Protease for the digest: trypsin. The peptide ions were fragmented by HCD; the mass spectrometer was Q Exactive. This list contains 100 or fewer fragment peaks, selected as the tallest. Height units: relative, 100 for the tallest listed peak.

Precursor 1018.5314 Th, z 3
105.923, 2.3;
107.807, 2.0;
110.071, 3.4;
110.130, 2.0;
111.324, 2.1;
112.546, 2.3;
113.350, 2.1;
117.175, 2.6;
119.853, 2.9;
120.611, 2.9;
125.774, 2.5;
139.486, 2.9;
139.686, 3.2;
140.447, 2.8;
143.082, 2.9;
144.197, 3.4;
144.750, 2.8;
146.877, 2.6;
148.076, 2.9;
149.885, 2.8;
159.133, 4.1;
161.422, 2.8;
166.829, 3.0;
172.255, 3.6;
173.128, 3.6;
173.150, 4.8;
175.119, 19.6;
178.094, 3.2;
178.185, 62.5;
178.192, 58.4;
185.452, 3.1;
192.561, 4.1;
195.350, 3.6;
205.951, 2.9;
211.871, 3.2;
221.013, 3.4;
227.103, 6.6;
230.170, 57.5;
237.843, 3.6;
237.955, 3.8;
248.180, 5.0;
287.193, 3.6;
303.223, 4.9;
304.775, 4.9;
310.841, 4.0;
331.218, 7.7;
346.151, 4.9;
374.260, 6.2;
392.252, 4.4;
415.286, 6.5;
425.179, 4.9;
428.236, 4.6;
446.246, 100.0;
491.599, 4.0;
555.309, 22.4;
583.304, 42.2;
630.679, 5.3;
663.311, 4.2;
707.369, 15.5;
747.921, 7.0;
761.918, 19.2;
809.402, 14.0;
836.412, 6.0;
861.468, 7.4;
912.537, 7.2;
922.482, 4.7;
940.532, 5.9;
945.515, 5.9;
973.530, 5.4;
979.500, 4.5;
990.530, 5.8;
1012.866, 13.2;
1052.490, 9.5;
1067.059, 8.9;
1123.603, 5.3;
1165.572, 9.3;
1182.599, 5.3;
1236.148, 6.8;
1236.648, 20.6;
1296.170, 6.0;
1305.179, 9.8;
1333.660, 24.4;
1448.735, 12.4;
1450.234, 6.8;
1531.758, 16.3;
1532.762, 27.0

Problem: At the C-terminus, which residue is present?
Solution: Arginine (R).

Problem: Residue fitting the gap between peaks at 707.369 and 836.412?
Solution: gap=129.043; residue=glutamate (E); residue mass=129.043

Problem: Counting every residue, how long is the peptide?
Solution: Residue count: 25.

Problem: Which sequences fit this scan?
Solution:
* (tmt)-TDHPEIGEGK(tmt)PTPALSEEASSSSIR (confident, 99%)

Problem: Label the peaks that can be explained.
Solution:
- 110.07: imm(H)
- 175.12: y1+
- 227.10: internal PE
- 230.17: intact tag
- 303.22: a1+
- 331.22: b1+
- 415.29: internal GK(tmt)
- 428.24: b2-H2O+
- 446.25: b2+
- 555.31: a3+
- 583.30: b3+
- 707.37: y7+
- 761.92: b10++
- 809.40: b5+
- 836.41: y8+
- 922.48: b6+
- 973.53: y17++
- 979.50: b7+
- 1012.87: prec-NH3+++
- 1052.49: y10+
- 1165.57: b9+
- 1236.15: y22++
- 1296.17: y23-NH3++
- 1333.66: y13+
- 1531.76: y15+
- 1532.76: y15+ iso1

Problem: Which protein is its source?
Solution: MICOS complex subunit MIC60 (IMMT, Q16891), residues 171 to 195.

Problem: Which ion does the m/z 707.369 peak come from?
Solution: The ion observed at m/z 707.369 is y7+. It represents the last 7 residues (ASSSSIR), charge 1+.

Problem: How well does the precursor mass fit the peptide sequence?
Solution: The mass error is +0.2 ppm, as the calculated m/z is 1018.5312.

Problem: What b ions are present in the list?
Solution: b1, b2, b3, b5, b6, b7, b9 and b10.